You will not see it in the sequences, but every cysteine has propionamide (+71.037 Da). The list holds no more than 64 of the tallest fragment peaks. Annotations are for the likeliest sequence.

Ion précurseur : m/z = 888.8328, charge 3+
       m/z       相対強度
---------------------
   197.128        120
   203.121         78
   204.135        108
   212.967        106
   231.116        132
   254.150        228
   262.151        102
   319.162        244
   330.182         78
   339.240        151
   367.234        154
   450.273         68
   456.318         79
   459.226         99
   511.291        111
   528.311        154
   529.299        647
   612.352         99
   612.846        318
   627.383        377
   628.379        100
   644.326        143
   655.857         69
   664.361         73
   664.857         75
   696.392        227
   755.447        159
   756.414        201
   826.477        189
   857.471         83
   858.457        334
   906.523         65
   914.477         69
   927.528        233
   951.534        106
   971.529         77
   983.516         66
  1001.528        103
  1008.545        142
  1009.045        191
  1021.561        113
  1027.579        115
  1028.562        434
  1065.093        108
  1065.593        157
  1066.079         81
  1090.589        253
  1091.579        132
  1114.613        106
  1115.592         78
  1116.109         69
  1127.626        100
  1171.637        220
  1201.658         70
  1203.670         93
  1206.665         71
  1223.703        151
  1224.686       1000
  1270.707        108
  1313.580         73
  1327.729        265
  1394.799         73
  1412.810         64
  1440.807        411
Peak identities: y2 +GK 204.135; y3 +N[Deamidated] 319.162; y5 +PI 529.299; y6 +D 644.326; y8 +TI 858.457; y10 +GI 1028.562; y11 +V 1127.626; y12 +P 1224.686; y12++ 612.846; y14 +GL 1394.799; b4 456.318; b10 1001.528; b11 +L 1114.613; b12 +G 1171.637; b13 +V 1270.707; b14 +G 1327.729; b14++ 664.361; b15 +L 1440.807; y12-H2O 1206.665; b10-H2O 983.516; b14-NH3++ 655.857; a15 1412.810; internal-PV 197.128; internal-PVG 254.150; internal-VGLP 367.234
Match: KTLIANDGTSLGVGLPVGITIDPIN[Deamidated]GK
Assignment confidence: 98%
Calculated mass: 2663.4745 Da
Precursor error: +0.8 ppm
Taxon: Bos taurus

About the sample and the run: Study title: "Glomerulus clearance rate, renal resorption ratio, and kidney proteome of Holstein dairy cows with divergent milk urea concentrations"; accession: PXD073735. The biological material was derived from Bos taurus. Conditions of this sample: strain: German Holstein; material: kidney cortex and medulla; medium: total mixed ration, 15% crude protein. The proteins were cleaved with trypsin. The spectra were recorded on Q Exactive HF.